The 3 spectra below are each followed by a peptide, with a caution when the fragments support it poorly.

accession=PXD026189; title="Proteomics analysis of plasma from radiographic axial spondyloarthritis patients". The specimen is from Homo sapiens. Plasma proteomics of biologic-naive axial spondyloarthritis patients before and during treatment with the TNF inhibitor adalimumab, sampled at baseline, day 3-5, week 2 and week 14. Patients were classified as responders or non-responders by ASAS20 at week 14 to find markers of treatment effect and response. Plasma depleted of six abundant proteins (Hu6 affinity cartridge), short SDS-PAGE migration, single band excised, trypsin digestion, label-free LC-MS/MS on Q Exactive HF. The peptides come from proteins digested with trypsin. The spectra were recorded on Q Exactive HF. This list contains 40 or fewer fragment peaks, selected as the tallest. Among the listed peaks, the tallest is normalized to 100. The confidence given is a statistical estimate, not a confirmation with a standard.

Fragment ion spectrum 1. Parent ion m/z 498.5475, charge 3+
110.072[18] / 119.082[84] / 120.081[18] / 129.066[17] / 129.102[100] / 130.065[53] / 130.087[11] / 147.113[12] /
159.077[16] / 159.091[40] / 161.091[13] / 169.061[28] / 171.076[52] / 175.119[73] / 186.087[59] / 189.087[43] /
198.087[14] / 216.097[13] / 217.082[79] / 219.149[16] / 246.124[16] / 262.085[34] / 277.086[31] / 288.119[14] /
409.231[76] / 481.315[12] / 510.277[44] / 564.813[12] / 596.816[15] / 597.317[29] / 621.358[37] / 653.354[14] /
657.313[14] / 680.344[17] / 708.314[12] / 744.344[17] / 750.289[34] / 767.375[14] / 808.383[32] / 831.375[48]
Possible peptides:
#1 TC[Carbamidomethyl]QSWSSM[Oxidation]TPHR | 0.99
Labelled peaks: y1 (175.119), y3 (409.231), y4 (510.277), y5 (657.313), y6 (744.344), y7 (831.375), b2 (262.085), b6 (750.289), y6-CH4SO (680.344), y7-CH4SO (767.375), imm. H (110.072), imm. W (159.091)

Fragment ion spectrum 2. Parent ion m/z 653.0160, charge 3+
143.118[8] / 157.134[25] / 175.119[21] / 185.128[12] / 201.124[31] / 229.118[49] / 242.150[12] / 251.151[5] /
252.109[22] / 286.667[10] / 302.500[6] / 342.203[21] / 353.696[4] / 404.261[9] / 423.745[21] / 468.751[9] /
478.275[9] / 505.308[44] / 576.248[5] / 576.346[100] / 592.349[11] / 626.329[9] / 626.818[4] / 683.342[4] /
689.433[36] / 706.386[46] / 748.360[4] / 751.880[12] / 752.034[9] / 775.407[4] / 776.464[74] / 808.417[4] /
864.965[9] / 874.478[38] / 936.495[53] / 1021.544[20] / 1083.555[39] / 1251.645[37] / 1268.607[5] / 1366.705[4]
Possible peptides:
#1 VELLHNPAFC[Carbamidomethyl]SLATTKR | 0.99
Labelled peaks: y1 (175.119), y3 (404.261), y4 (505.308), y5 (576.346), y6 (689.433), y7 (776.464), y8 (936.495), y8^2+ (468.751), y9 (1083.555), y11 (1251.645), y11^2+ (626.329), y12^2+ (683.342), y13^2+ (751.880), y14^2+ (808.417), y15^2+ (864.965), b2 (229.118), b3 (342.203), b5 (592.349), b6 (706.386), b6^2+ (353.696), b8 (874.478), b9 (1021.544), b11 (1268.607), a2 (201.124), LA-CO internal (157.134), LA internal (185.128), LH internal (251.151), HN internal (252.109), LLHN internal (478.275)

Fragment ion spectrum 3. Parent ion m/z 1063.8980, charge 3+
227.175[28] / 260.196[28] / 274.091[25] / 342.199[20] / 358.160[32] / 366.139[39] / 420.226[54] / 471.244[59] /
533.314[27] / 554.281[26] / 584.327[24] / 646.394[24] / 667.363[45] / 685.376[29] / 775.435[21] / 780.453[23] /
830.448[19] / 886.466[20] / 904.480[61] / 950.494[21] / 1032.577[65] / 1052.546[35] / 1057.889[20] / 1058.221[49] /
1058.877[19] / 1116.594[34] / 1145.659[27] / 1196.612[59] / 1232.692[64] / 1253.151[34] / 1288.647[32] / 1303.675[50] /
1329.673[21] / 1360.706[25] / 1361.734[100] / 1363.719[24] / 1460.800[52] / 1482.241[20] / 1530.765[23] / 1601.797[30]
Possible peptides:
#1 ILDELTLC[Carbamidomethyl]KSDLEAQVESLKEELLC[Carbamidomethyl]LK | 0.50
#2 ILDELTLC[Carbamidomethyl]KSDLEAQVESLKEELIC[Carbamidomethyl]LK | 0.50
Labelled peaks under the best match: y2 (260.196), y3 (420.226), y4 (533.314), y5 (646.394), y6 (775.435), y7 (904.480), y8 (1032.577), y9 (1145.659), y10 (1232.692), y11 (1361.734), y12 (1460.800), y14^2+ (830.448), y18^2+ (1052.546), y19^2+ (1116.594), y20^2+ (1196.612), y21^2+ (1253.151), y22^2+ (1303.675), y25^2+ (1482.241), b2 (227.175), b3 (342.199), b4 (471.244), b5 (584.327), b6 (685.376), b11 (1288.647), b13 (1530.765), b14 (1601.797), y7-H2O (886.466), b6-H2O (667.363), b7-H2O (780.453), precursor-H2O^3+ (1057.889), precursor-NH3^3+ (1058.221), LDE internal (358.160)